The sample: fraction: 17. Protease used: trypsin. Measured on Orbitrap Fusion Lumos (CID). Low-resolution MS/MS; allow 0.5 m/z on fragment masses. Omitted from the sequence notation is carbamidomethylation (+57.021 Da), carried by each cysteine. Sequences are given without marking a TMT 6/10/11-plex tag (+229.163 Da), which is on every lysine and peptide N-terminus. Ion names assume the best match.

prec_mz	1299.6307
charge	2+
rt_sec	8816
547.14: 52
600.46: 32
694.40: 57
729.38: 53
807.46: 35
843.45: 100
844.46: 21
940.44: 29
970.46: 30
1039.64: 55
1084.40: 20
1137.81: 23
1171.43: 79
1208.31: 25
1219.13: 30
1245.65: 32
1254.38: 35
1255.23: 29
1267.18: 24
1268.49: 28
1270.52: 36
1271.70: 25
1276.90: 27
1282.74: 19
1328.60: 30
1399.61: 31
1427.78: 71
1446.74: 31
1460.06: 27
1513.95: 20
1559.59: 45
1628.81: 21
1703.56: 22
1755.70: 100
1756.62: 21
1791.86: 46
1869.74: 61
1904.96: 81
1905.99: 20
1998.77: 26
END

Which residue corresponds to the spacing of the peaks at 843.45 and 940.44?
The residue mass of proline (P) is 97.05, which matches the gap of 96.99.

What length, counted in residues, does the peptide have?
Number of residues: 20.

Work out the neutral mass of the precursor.
Neutral mass: 2597.247 Da; formula: (m/z − 1.00728) × 2.

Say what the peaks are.
547.14 = y4, 694.40 = y5, 807.46 = y6, 970.46 = y7, 1084.40 = y8, 1171.43 = y9, 1270.52 = y10, 1399.61 = y11, 1559.59 = y12, 1755.70 = y14, 1869.74 = y15, 1998.77 = y16, 600.46 = b4, 729.38 = b5, 843.45 = b6, 940.44 = b7, 1039.64 = b8, 1328.60 = b10, 1427.78 = b11, 1628.81 = b13, 1791.86 = b14, 1904.96 = b15, 844.46 = b6 M+1, 1271.70 = y10 M+1, 1756.62 = y14 M+1, 1905.99 = b15 M+1

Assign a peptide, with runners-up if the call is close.
1. SLGIENPVCEVSNYLFPDCR, almost certain